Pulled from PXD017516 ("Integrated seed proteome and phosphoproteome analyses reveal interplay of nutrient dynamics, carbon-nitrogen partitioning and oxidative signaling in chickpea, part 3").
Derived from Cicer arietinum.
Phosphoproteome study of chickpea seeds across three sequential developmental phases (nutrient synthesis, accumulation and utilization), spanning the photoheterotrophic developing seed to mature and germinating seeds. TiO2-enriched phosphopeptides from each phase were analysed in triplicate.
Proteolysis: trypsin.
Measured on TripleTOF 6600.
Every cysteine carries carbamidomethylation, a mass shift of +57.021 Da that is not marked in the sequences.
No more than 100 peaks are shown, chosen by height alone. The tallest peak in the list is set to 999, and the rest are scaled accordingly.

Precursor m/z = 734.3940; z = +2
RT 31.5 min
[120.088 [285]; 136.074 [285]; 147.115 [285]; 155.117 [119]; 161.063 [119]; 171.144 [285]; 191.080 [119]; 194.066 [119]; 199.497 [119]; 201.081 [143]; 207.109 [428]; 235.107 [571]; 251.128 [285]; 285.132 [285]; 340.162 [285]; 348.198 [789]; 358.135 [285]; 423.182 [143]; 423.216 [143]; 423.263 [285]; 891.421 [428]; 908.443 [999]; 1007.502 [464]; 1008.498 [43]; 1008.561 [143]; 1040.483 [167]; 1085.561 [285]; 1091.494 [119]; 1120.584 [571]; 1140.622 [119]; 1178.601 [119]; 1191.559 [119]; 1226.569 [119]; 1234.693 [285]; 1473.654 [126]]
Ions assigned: 147.115: y1, 423.263: y3, 908.443: y7, 1007.502: y8, 1120.584: y9, 235.107: b2, 348.198: b3, 891.421: y7-NH3, 1191.559: b10-NH3, 207.109: a2, 358.135: int. QND, 136.074: immonium Y, 1008.498: y8 M+1
Best candidate: SFLLVQNDQYIK
Match confidence: 99%
Other possibilities: none in contention
Mods: none; Chemical formula: C68H106N16O20; Theoretical neutral mass: 1466.7769 Da; Mass error: -2.4 ppm; Share of listed intensity explained: 59%; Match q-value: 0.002; Neutral mass: 1466.773 Da; Residues the ladder does not order: S1-F2, Q6-Q9, Y10-I11